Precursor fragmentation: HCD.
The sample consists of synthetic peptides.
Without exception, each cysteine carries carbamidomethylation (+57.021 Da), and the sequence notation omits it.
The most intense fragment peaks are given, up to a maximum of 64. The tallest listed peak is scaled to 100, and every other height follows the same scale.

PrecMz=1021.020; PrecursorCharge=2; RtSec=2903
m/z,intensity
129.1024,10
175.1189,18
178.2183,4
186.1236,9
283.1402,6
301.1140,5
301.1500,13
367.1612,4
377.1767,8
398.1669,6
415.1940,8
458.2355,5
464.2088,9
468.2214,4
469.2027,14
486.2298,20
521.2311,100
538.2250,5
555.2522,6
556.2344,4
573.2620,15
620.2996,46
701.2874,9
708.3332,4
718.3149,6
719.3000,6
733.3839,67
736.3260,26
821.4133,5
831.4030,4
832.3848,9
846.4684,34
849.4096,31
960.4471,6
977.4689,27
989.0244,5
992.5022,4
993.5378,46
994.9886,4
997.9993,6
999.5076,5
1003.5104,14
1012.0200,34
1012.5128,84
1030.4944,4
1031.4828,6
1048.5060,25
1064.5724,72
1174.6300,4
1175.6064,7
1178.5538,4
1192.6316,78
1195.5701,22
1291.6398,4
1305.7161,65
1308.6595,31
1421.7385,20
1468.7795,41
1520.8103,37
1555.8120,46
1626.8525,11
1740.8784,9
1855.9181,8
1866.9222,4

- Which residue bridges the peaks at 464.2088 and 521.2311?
  Here the gap is 57.0223, a match for glycine (G) with its residue mass of 57.0215.

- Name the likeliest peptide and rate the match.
  GKDNASYLQAFILVGSSDR (0.99)

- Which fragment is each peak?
  - y1, 175.1189
- y3, 377.1767
- y4, 464.2088
- y5, 521.2311
- y6, 620.2996
- y7, 733.3839
- y8, 846.4684
- y9, 993.5378
- y10, 1064.5724
- y11, 1192.6316
- y12, 1305.7161
- y13, 1468.7795
- y14, 1555.8120
- y15, 1626.8525
- y16, 1740.8784
- y17, 1855.9181
- y18^2, 992.5022
- b2, 186.1236
- b3, 301.1500
- b4, 415.1940
- b5, 486.2298
- b6, 573.2620
- b7, 736.3260
- b8, 849.4096
- b9, 977.4689
- b10, 1048.5060
- b11, 1195.5701
- b12, 1308.6595
- b13, 1421.7385
- b14, 1520.8103
- b18, 1866.9222
- y11-18, 1174.6300
- y11-17, 1175.6064
- b3-18, 283.1402
- b4-17, 398.1669
- b5-18, 468.2214
- b5-17, 469.2027
- b6-18, 555.2522
- b6-17, 556.2344
- b7-18, 718.3149
- b7-17, 719.3000
- b8-18, 831.4030
- b8-17, 832.3848
- b9-17, 960.4471
- b10-18, 1030.4944
- b10-17, 1031.4828
- b11-17, 1178.5538
- b12-17, 1291.6398
- a5, 458.2355
- a7, 708.3332
- a8, 821.4133
- p-18^2, 1012.0200
- p-17^2, 1012.5128
- internal-DNA, 301.1140

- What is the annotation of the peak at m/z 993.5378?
  The ion observed at m/z 993.5378 is y9. It represents the last 9 residues (FILVGSSDR), charge 1+.

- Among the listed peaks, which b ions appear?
  b2, b3, b4, b5, b6, b7, b8, b9, b10, b11, b12, b13, b14 and b18.